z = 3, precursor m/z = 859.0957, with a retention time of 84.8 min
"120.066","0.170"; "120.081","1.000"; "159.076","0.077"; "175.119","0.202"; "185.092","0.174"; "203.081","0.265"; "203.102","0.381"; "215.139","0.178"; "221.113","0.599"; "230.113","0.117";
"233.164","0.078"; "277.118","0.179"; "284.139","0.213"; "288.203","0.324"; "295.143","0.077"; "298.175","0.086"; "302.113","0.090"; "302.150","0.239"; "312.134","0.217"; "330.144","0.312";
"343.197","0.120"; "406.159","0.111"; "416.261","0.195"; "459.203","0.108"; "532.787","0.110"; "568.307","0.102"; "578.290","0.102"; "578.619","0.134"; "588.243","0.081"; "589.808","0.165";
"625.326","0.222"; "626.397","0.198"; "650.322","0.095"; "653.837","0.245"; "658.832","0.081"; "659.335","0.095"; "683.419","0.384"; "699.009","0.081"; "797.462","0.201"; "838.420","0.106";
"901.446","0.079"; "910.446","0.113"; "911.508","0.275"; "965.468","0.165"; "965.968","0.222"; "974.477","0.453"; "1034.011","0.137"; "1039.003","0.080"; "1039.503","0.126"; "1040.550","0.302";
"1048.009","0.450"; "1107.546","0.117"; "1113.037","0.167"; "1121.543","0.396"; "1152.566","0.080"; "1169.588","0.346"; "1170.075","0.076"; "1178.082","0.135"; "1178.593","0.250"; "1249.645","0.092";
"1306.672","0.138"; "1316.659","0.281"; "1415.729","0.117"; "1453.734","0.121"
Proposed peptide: HTRPGLLSMANAGPGTNGSQFFITT
Confidence in the match: 0.90
Elemental formula: C112H175N33O35S; Calculated monoisotopic mass: 2574.2649 Da; Share of listed intensity explained: 49%; Bond coverage: 11 of 24; Source protein: Peptidyl-prolyl cis-trans isomerase (A0A0F7SEU3); Taxon: Phaffia rhodozyma; Residues the ladder does not order: H1-A10, P14-N17, G18-S19
Ion assignments: imm(F) (120.081), y2 (221.113), b20(2+) (974.477), b21(2+) (1048.009), b22(2+) (1121.543), y2-18 (203.102), b23(2+) iso1 (1178.593), b13(2+) (653.837), b20-17(2+) (965.968), b12(2+) (625.326), int(IT) (215.139), y1 (120.066), b22-17(2+) (1113.037), b11(2+) (589.808), b20-18(2+) (965.468), b13 (1306.672), b23(2+) (1178.082), b21-17(2+) (1039.503), b19(2+) (910.446), b10(2+) (532.787), b17(2+) (838.420), b12 (1249.645), b21-18(2+) (1039.003), b19-18(2+) (901.446), int(GT) (159.076), int(FF) (295.143)

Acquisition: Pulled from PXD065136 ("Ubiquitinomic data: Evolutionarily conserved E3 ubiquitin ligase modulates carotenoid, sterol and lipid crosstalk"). Material from Phaffia rhodozyma was analysed. Sample details: strain: CBS 6938; material: cells; time: 12 h culture; extract: K-ε-GG ubiquitin remnant peptide enrichment. Peptides were generated by digestion with trypsin. Instrument used: Q Exactive HF-X. Fragmentation used: HCD.